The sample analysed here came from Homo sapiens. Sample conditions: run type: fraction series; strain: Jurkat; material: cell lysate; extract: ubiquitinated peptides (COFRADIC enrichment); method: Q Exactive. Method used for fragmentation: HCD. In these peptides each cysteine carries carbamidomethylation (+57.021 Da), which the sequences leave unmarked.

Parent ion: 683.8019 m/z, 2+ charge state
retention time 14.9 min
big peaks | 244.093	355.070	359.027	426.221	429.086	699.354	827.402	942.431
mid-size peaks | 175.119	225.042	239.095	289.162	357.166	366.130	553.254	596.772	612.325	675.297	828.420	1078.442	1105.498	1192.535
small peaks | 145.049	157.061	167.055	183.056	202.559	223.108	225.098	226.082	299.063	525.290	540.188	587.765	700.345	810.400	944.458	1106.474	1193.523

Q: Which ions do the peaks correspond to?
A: 942.431 -> y8, 699.354 -> y6, 426.221 -> y3, 827.402 -> y7, 244.093 -> b3-H2O, 596.772 -> y10²⁺, 553.254 -> y9²⁺, 1105.498 -> y9, 366.130 -> internal SYD, 175.119 -> y1, 612.325 -> y5, 675.297 -> precursor-NH3²⁺, 1192.535 -> y10, 289.162 -> y2, 1078.442 -> b10, 540.188 -> b5, 525.290 -> y4, 587.765 -> y10-H2O²⁺, 157.061 -> b2-H2O

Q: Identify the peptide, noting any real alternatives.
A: SSSYDQSSVHNR [99%]

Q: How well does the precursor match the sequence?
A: theoretical_mz=683.8027; error=-1.2 ppm.

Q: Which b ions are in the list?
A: b5 and b10.